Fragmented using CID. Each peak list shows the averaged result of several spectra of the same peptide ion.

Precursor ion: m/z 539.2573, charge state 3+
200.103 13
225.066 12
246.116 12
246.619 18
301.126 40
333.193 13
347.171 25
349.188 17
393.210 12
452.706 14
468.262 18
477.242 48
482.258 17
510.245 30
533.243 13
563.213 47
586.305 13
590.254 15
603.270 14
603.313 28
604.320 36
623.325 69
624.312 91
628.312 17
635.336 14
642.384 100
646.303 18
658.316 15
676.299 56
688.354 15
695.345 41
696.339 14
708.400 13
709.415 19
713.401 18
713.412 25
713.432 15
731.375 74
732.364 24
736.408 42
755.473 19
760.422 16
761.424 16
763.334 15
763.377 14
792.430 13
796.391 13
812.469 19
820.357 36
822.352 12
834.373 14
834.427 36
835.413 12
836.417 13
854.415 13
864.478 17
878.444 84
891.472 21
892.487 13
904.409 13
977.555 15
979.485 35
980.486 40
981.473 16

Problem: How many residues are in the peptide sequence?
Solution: 15 amino acid residues.

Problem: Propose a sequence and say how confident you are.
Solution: YHFDLSGTAFGAMAK (99%)

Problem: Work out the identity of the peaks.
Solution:
301.13	b2
347.17	AFGA internal
349.19	y3
477.24	y5
533.24	prec-H2O 3+
563.21	b4
624.31	y6
658.32	y13 2+
676.30	b5
695.35	y7
696.34	y7 iso1
763.33	b6
796.39	y8
820.36	b7
835.41	y9-H2O
836.42	y9-H2O iso1

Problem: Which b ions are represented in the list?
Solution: b2, b4, b5, b6 and b7.

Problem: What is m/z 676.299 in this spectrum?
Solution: The ion b5 gives the peak at m/z 676.299; it corresponds to the first 5 residues (YHFDL), charge 1+.

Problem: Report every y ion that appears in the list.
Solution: y3, y5, y6, y7, y8 and y13.